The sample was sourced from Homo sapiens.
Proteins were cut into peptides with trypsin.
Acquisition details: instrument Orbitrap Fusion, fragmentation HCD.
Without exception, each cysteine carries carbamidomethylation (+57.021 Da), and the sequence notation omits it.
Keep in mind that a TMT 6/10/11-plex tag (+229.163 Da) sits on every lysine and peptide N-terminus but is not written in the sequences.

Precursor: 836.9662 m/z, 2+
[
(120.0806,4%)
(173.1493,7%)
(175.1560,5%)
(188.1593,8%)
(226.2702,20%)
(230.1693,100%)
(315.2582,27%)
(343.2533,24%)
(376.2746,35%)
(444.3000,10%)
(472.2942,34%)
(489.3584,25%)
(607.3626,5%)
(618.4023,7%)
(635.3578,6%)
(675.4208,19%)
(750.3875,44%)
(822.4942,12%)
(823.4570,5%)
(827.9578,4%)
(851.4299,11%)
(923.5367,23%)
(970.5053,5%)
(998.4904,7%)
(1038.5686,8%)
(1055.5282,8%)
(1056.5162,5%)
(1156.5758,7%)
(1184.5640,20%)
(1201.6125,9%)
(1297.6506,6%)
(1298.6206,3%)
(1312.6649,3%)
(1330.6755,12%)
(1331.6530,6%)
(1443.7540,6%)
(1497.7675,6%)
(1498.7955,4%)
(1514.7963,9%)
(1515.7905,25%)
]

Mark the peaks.
y1 +K at 376.2746, y2 +L at 489.3584, y3 +E at 618.4023, y4 +G at 675.4208, y5 +F at 822.4942, y6 +T at 923.5367, y7 +D at 1038.5686, y8 +Y at 1201.6125, y9 +E at 1330.6755, b1 +I at 343.2533, b2 +E at 472.2942, b3 +Y at 635.3578, b4 +D at 750.3875, b5 +T at 851.4299, b6 +F at 998.4904, b7 +G at 1055.5282, b8 +E at 1184.5640, b9 +L at 1297.6506, y9-18 at 1312.6649, a1 at 315.2582, a2 at 444.3000, a3 at 607.3626, a6 at 970.5053, a8 at 1156.5758, prec-18^2+ at 827.9578, immonium F at 120.0806, intact tag at 230.1693

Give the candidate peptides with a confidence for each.
IEYDTFGELK
Confidence in the match: confident

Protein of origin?
Fumarate hydratase, mitochondrial (FH, P07954), residues 52 to 61.

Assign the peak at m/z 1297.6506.
That peak, m/z 1297.6506, is b9: the first 9 residues (IEYDTFGEL), charge 1+.